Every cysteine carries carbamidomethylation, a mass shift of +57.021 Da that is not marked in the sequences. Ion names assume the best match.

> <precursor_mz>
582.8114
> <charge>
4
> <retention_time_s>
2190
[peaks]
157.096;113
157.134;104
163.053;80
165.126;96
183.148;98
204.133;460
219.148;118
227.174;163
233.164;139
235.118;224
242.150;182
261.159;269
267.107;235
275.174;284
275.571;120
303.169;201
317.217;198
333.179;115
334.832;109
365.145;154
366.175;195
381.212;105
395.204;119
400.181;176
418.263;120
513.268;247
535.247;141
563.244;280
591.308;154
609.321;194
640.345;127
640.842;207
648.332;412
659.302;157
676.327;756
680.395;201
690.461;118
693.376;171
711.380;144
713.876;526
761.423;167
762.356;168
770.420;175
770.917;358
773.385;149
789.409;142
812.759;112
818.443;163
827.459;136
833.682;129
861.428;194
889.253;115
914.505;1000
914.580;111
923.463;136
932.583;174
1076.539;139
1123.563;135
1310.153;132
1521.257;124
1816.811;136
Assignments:
a(2)	183.15
y(2)	204.13
y(3)	317.22
internal-SNY	365.15
internal-VEH	366.18
b(4)-H2O	381.21
internal-PTSN	400.18
y(4)	418.26
b(5)	513.27
internal-PTSNY	563.24
y(11)++	640.35
a(6)	648.33
b(6)-NH3	659.30
b(6)	676.33
y(6)	680.40
internal-PHVYTL	711.38
y(12)++	713.88
y(13)++	770.42
b(7)	789.41
y(14)-NH3++	818.44
y(8)	914.51
Candidate peptides:
* LPTSNYLLFVEHPHVYTLGK [0.99]
Modifications: none; Formula: C111H166N26O29; Calculated mass: 2327.2314 Da; Mass error: -6.4 ppm; Backbone bonds with an ion: 10 of 19; Protein match: Octanoyltransferase (lipB, A5FIL6); Protein positions: 43-62; Order taken from the database: L1-N5, V10-H12, P13-H14, V15-Y16, G19-K20

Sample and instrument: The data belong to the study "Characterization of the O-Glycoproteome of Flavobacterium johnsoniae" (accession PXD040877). The sample originates from Flavobacterium johnsoniae UW101. Conditions of this sample: strain: UW101; material: soluble fraction; extract: SDS-PAGE gel bands, trypsin digest. Enzymatic digestion was performed using trypsin. Data were collected on Orbitrap Fusion Lumos.